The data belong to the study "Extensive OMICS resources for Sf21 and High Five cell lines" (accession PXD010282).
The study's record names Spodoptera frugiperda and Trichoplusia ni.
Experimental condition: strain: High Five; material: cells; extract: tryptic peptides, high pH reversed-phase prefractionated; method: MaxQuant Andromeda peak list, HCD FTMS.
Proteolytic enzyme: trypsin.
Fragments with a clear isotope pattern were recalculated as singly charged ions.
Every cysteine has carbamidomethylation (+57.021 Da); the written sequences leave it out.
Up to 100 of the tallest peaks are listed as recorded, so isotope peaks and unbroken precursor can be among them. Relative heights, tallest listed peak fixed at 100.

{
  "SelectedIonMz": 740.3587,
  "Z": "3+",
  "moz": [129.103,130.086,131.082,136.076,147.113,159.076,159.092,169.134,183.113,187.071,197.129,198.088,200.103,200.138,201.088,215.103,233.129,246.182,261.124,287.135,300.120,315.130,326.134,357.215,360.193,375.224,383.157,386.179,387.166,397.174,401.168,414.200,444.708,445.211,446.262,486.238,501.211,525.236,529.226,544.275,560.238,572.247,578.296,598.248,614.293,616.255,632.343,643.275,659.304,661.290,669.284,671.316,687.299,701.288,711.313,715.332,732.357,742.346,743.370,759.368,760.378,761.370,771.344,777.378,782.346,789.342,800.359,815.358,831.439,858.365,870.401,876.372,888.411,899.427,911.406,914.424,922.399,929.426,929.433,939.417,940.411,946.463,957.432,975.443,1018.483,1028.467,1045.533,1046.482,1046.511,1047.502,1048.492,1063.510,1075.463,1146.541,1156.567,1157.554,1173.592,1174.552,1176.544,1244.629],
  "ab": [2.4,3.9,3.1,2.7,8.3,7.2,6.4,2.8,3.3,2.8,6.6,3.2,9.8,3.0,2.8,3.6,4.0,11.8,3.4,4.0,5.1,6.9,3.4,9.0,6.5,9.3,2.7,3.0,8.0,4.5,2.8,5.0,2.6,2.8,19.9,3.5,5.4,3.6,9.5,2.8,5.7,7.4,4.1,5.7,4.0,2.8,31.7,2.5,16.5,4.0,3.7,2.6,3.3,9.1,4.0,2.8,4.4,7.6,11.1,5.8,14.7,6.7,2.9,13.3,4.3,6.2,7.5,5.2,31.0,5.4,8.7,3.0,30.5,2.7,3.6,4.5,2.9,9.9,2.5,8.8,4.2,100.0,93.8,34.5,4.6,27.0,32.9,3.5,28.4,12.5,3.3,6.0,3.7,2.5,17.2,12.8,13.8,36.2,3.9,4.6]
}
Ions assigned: 147.113 y1 +K, 246.182 y2 +V, 375.224 y3 +E, 446.262 y4 +A, 632.343 y5 +W, 831.439 y7 +AQ, 946.463 y8 +D, 1045.533 y9 +V, 1173.592 y10 +Q, 1244.629 y11 +A, 197.129 b2 +VP, 360.193 b3 +Y, 544.275 b5 +PS, 659.304 b6 +D, 888.411 b8 +TQ, 975.443 b9 +S, 1046.482 b10 +A, 129.103 y1-H2O, 130.086 y1-NH3, 357.215 y3-H2O, 743.370 y6-NH3, 929.433 y8-NH3, 1156.567 y10-NH3, 578.296 y10-H2O^2, 742.346 b7-H2O, 870.401 b8-H2O, 957.432 b9-H2O, 1028.467 b10-H2O, 169.134 a2, 1018.483 a10, 131.082 SA-CO internal, 159.076 SA internal, 187.071 DA internal, 200.103 AQ internal, 201.088 AE internal, 215.103 VD internal, 233.129 PY-CO internal, 261.124 PY internal, 287.135 QSA internal, 300.120 PSD internal, 315.130 DAQ internal, 387.166 WAE internal, 401.168 PSDT internal, 414.200 AQVD internal, 445.211 PYPS internal, 486.238 WAEV internal, 501.211 DAQW internal, 529.226 PSDTQ internal, 560.238 PYPSD internal, 616.255 PSDTQS internal, 136.076 imm Y, 159.092 imm W
Suggested sequence: VPYPSDTQSAQVDAQWAEVK, probability 98%
Molecular formula: C98H147N25O34
Calculated monoisotopic mass: 2218.0542 Da
Backbone bonds with an ion: 15 of 19
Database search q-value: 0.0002
Precursor neutral mass: 2218.054 Da
Residues whose order the peaks leave open: V1-P2, P4-S5, T7-Q8, A14-Q15